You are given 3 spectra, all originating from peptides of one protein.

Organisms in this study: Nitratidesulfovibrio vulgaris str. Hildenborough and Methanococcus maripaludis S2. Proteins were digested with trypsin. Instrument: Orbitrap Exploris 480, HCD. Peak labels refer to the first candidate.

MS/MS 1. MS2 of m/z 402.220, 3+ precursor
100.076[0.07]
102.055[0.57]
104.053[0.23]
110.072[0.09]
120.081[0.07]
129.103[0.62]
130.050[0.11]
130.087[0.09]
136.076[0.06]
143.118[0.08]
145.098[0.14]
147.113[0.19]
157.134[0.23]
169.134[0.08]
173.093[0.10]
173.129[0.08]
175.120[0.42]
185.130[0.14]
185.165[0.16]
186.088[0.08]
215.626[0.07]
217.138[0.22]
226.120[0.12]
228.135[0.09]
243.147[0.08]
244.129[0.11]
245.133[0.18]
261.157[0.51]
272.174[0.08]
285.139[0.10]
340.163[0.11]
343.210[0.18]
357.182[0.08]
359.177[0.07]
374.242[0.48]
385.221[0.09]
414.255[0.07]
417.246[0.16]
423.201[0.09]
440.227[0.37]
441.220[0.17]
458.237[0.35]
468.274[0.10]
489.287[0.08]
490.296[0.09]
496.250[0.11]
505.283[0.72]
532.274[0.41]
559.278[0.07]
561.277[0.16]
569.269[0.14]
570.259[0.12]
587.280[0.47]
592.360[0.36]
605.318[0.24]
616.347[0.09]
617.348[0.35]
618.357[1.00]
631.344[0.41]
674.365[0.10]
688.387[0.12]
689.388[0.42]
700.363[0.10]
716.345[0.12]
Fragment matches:
  147.11 y1
  261.16 y2
  374.24 y3
  505.28 y4
  243.15 b3
  458.24 b5
  587.28 b6
  700.36 b7
  129.10 y1-H2O
  130.09 y1-NH3
  244.13 y2-NH3
  226.12 b3-NH3
  340.16 b4-NH3
  440.23 b5-H2O
  569.27 b6-H2O
  570.26 b6-NH3
  285.14 b6-H2O++
  217.14 IM-CO internal
  228.14 LN internal
  245.13 IM internal
  359.18 MLN internal
  102.06 imm. E
  104.05 imm. M
Candidate peptides: {"KGGNTEIMLNK": "confident, 99%"}

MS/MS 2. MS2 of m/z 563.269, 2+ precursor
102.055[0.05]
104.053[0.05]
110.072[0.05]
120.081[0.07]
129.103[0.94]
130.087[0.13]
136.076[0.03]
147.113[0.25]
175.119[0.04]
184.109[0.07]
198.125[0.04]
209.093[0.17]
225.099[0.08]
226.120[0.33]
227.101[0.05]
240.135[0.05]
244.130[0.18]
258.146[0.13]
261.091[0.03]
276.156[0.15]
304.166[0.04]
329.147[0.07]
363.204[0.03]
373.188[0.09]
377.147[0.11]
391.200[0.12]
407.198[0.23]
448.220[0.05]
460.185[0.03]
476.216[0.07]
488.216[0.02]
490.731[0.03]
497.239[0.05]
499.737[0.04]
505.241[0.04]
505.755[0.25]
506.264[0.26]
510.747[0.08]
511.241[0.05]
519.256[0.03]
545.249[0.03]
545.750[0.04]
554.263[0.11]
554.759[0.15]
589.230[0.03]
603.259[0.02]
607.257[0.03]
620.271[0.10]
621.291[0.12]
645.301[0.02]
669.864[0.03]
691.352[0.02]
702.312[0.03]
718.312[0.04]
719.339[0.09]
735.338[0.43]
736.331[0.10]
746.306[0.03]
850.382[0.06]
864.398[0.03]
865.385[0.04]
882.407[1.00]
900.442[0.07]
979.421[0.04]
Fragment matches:
  147.11 y1
  276.16 y2
  407.20 y3
  506.26 y4
  621.29 y5
  735.34 y6
  882.41 y7
  505.76 y8++
  244.13 b2
  391.20 b3
  505.24 b4
  620.27 b5
  719.34 b6
  850.38 b7
  979.42 b8
  129.10 y1-H2O
  130.09 y1-NH3
  258.15 y2-H2O
  718.31 y6-NH3
  864.40 y7-H2O
  865.39 y7-NH3
  497.24 y8-NH3++
  226.12 b2-H2O
  227.10 b2-NH3
  373.19 b3-H2O
  488.22 b4-NH3
  702.31 b6-NH3
  363.20 a3
  554.26 precursor-H2O++
  554.76 precursor-NH3++
  261.09 ME internal
  329.15 NDV internal
  377.15 FND internal
  460.19 NDVM internal
  476.22 FNDV internal
  102.06 imm. E
  104.05 imm. M
  120.08 imm. F
Candidate peptides: {"DKFNDVMEK": "confident, 99%"}

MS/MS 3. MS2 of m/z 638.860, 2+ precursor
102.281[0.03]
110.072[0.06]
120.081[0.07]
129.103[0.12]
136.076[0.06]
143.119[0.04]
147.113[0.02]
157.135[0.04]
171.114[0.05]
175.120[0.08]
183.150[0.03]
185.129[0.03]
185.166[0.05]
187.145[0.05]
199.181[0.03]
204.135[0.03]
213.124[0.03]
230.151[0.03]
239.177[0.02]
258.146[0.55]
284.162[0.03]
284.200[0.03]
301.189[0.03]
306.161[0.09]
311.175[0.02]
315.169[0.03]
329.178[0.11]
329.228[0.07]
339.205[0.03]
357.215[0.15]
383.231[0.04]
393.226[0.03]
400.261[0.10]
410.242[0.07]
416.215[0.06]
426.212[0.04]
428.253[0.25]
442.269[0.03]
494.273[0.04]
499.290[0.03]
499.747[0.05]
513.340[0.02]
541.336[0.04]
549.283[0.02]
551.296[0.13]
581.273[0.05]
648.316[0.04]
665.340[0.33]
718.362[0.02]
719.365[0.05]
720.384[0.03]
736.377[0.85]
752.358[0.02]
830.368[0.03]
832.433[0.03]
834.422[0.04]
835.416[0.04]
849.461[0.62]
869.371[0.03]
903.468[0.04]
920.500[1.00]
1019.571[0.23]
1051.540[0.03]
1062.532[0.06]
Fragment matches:
  175.12 y1
  393.23 y3
  494.27 y4
  551.30 y5
  665.34 y6
  736.38 y7
  849.46 y8
  920.50 y9
  1019.57 y10
  258.15 b3
  357.22 b4
  428.25 b5
  541.34 b6
  648.32 y6-NH3
  718.36 y7-H2O
  832.43 y8-NH3
  903.47 y9-NH3
  339.21 b4-H2O
  410.24 b5-H2O
  230.15 a3
  513.34 a6
  143.12 GL-CO internal
  157.14 AI-CO internal
  171.11 GL internal
  185.13 AI internal
  284.20 LVA internal
  120.08 imm. F
Candidate peptides: {"SGLVAIANGTAFR": "confident, 99%"}

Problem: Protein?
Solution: FMN reductase, NADPH-dependent (DVU_0819, Q72DW0, Nitratidesulfovibrio vulgaris).

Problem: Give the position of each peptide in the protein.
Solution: KGGNTEIMLNK (12-22), DKFNDVMEK (66-74), SGLVAIANGTAFR (103-115).

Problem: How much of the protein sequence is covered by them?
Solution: The coverage comes to 33 of 205 residues, or 16%.